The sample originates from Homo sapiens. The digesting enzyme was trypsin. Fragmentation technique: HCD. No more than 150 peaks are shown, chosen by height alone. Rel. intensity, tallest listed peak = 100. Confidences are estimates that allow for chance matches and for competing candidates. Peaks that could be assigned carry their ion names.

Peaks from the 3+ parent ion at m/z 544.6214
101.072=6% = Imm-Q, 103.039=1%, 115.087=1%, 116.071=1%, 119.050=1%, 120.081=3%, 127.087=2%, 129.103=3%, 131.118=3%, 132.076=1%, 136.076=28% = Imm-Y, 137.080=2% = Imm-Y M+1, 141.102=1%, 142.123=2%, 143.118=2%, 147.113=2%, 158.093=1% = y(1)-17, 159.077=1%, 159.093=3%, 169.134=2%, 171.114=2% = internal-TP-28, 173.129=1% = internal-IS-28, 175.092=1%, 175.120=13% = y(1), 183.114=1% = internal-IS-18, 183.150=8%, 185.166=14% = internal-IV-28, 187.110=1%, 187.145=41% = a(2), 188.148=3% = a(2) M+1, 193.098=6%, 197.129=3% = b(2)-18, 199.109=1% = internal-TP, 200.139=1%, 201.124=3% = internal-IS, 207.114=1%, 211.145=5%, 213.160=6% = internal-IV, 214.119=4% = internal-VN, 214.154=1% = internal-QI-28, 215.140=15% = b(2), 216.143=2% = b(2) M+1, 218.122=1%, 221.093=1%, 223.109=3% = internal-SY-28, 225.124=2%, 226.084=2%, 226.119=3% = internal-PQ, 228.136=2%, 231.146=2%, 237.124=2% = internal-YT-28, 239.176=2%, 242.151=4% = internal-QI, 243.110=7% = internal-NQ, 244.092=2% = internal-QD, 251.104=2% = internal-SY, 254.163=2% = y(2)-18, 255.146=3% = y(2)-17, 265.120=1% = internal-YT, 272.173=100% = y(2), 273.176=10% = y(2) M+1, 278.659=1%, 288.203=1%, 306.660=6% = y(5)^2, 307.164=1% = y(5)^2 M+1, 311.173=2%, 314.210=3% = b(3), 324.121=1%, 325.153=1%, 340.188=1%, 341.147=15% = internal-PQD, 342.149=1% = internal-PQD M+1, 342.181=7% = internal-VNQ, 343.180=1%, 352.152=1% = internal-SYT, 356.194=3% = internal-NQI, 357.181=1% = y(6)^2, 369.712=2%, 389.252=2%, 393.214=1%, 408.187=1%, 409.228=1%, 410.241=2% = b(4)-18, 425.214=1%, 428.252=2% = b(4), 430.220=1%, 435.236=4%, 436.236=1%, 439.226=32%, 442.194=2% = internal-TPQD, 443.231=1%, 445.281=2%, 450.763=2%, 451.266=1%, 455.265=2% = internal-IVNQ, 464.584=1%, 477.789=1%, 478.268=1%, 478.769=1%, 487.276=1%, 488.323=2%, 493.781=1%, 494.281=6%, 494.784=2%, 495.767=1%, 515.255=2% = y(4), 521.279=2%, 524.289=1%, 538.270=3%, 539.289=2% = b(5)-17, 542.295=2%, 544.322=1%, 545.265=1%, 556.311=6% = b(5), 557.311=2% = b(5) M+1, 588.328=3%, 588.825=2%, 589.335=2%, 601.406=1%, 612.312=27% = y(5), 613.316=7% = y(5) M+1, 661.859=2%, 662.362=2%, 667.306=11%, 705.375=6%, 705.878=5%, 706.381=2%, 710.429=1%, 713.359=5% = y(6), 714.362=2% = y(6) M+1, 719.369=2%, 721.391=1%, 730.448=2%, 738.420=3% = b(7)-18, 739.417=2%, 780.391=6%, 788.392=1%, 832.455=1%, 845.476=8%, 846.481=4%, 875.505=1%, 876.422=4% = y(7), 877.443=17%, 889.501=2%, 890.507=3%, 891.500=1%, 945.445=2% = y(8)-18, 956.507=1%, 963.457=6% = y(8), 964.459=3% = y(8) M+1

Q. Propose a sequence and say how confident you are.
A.
1. TIVNQISYTPQDPR (99%)

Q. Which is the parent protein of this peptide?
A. Glutamine-dependent NAD(+) synthetase (NADSYN1, Q6IA69), residues 393 to 406.

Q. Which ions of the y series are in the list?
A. y1, y2, y4, y5, y6, y7 and y8.